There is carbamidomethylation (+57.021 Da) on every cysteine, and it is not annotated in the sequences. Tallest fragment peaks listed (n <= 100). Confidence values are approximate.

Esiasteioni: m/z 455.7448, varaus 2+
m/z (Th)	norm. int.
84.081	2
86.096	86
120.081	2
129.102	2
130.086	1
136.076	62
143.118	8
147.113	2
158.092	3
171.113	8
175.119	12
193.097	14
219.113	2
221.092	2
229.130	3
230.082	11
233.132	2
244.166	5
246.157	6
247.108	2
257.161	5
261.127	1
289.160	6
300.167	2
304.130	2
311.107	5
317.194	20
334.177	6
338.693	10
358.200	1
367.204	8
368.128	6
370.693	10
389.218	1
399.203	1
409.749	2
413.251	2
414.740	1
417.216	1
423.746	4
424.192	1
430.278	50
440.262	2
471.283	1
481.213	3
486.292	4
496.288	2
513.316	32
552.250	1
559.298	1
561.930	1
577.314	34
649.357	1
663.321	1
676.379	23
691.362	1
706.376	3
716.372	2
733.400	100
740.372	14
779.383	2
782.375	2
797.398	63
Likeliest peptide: IGYM[Oxidation]LAAR [very high]
Calculated mass: 909.4742 Da
Observed mass: 909.475 Da
Order not shown by the fragments: none
Fragment matches: {"y1 +R": 175.119, "y2 +A": 246.157, "y3 +A": 317.194, "y4 +L": 430.278, "y5 +M[Oxidation]": 577.314, "y5^2": 289.160, "y6 +Y": 740.372, "y6^2": 370.693, "y7 +G": 797.398, "y7^2": 399.203, "b2 +IG": 171.113, "b3 +Y": 334.177, "b4 +M[Oxidation]": 481.213, "y1-NH3": 158.092, "y2-NH3": 229.130, "y3-NH3": 300.167, "y4-NH3": 413.251, "y5-CH4SO": 513.316, "y5-CH4SO^2": 257.161, "y6-CH4SO": 676.379, "y6-CH4SO^2": 338.693, "y7-CH4SO": 733.400, "y7-CH4SO^2": 367.204, "b4-CH4SO": 417.216, "a2": 143.118, "parent-CH4SO^2": 423.746, "internal GY-CO": 193.097, "internal GY": 221.092, "internal M[Oxidation]L-CO": 233.132, "internal M[Oxidation]L": 261.127, "internal YM[Oxidation]": 311.107, "internal GYM[Oxidation]": 368.128, "internal YM[Oxidation]L": 424.192, "immonium L/I": 86.096, "immonium Y": 136.076}

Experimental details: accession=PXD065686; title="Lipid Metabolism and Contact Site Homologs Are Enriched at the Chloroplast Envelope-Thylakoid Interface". Organism of origin: Lathyrus oleraceus. The sample: material: chloroplast membrane fraction; extract: sucrose gradient membrane fraction, in-gel tryptic digest. Digestion: trypsin. Spectra were acquired on Orbitrap Eclipse.